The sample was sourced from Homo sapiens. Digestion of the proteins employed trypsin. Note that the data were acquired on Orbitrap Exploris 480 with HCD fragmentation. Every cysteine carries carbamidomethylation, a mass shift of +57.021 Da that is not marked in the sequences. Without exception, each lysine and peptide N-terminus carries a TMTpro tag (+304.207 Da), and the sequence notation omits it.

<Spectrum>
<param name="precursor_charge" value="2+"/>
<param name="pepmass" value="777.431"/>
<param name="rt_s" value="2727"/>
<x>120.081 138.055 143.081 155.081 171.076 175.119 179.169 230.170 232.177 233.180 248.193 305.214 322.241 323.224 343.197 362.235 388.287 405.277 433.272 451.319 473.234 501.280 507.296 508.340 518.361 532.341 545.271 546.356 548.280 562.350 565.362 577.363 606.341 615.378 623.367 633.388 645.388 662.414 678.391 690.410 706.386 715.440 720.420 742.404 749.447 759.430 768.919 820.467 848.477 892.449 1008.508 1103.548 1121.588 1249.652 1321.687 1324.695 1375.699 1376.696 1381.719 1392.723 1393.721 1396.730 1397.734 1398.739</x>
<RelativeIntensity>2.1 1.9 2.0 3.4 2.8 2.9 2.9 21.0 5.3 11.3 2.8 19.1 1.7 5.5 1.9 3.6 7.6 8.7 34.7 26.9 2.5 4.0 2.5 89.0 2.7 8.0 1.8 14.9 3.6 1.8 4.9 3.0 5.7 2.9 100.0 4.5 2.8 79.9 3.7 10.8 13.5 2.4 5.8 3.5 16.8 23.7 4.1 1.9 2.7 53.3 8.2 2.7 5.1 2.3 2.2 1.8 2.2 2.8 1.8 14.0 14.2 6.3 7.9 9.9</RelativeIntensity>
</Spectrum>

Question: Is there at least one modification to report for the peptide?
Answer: None to report.

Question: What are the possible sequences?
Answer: QICADPNK
Confidence: 0.98
Other candidates: -

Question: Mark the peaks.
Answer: cleaved tag 305.214, a(1) 405.277, b(1) 433.272, y(1) 451.319, a(2) 518.361, b(2) 546.356, y(2) 565.362, y(3)-17 645.388, y(3) 662.414, a(3) 678.391, b(3) 706.386, y(4)-18 759.430, precursor-17^2 768.919, y(5) 848.477, b(5) 892.449, y(6) 1008.508, b(7) 1103.548, y(7) 1121.588